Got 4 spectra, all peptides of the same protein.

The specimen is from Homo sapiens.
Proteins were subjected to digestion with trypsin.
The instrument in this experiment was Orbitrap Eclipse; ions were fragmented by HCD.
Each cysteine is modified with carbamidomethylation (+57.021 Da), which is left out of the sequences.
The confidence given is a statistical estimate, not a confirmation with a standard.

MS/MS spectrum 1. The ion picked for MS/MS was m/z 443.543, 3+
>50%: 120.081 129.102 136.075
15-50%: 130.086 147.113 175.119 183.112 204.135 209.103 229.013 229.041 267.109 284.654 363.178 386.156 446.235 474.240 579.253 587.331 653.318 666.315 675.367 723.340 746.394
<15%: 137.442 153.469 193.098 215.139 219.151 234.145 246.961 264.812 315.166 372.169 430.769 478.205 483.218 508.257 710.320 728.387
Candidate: [Gln->pyro-Glu]-QHHPLGPTDMGR
Assignment confidence: 99%
Next best: none in contention
Identified fragments: 175.119 = y1; 363.178 = y3; 386.156 = b3; 478.205 = y4; 483.218 = b4; 579.253 = y5; 653.318 = b6

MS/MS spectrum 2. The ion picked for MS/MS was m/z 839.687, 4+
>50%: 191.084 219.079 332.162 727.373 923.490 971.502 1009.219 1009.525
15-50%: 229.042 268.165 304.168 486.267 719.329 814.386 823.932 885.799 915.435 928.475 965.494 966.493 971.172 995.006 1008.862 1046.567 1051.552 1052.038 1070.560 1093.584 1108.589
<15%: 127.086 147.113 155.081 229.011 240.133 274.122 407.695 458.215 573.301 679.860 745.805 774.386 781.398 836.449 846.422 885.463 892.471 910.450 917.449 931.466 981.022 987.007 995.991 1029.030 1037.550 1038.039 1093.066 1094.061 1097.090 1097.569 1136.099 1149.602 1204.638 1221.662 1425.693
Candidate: M[Oxidation]ALLQEFASRPLGAAPQAEHQGLPVPGSPGGQK
Assignment confidence: 99%
Next best: none in contention
Identified fragments: 147.113 = y1; 155.081 = b2-64; 191.084 = a2; 219.079 = b2; 240.133 = AAP internal; 268.165 = b3-64; 304.168 = a3; 332.162 = b3; 486.267 = y5; 573.301 = b5; 679.860 = y14(2+); 727.373 = y8; 836.449 = y26(3+); 885.463 = y27(3+); 885.799 = y27(3+) iso1; 892.471 = y18(2+); 923.490 = y10; 928.475 = b27(3+); 971.172 = y29(3+); 971.502 = y29(3+) iso1; 1008.862 = b30(3+); 1046.567 = y31(3+); 1070.560 = b32(3+); 1093.584 = y12; 1097.090 = y23(2+); 1204.638 = y13-17; 1221.662 = y13

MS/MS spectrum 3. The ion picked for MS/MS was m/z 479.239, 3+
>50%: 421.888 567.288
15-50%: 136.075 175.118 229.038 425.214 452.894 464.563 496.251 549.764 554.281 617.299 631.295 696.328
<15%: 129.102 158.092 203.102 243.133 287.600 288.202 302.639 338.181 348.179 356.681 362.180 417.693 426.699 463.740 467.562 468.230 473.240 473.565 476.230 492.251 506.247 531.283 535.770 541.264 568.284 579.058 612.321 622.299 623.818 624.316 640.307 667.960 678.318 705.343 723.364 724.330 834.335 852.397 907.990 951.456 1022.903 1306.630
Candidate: GDRRPGTEAASYR
Assignment confidence: 99%
Next best: none in contention
Identified fragments: 136.075 = Y immonium; 158.092 = y1-17; 175.118 = y1; 243.133 = b4(2+); 338.181 = y2; 362.180 = b7-17(2+); 421.888 = y11(3+); 425.214 = y3; 426.699 = b8-17(2+); 468.230 = b4-17; 473.240 = precursor-18(3+); 473.565 = precursor-17(3+); 476.230 = y9(2+); 496.251 = y4; 506.247 = b10(2+); 549.764 = b11(2+); 554.281 = y10(2+); 567.288 = y5; 622.299 = b6-17; 623.818 = y11-17(2+); 624.316 = y11-17(2+) iso1; 631.295 = b12(2+); 678.318 = y6-18; 696.328 = y6; 852.397 = b8-17; 951.456 = y9

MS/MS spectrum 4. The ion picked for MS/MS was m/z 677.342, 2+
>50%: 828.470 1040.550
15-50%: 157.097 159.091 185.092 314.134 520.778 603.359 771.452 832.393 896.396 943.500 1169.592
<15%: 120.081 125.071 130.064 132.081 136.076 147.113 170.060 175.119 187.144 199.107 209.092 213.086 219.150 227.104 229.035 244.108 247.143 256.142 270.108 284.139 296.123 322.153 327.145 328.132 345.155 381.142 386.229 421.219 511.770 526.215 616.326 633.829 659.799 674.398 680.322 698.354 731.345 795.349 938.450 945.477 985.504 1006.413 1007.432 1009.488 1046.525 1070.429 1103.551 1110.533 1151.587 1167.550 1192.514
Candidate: SPEPDGPAPAFLR
Assignment confidence: 99%
Next best: none in contention
Identified fragments: 120.081 = F immonium; 157.097 = a2; 175.119 = y1; 185.092 = b2; 199.107 = PE-28 internal; 209.092 = PE-18 internal; 213.086 = PD internal; 227.104 = PE internal; 270.108 = PDG internal; 296.123 = b3-18; 314.134 = b3; 386.229 = y7(2+); 511.770 = y10-18(2+); 520.778 = y10(2+); 526.215 = b5; 603.359 = y5; 633.829 = y12(2+); 674.398 = y6; 771.452 = y7; 828.470 = y8; 943.500 = y9; 1040.550 = y10; 1151.587 = y11-18; 1169.592 = y11

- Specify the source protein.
  Centrosomal protein of 170 kDa protein B (CEP170B, Q9Y4F5).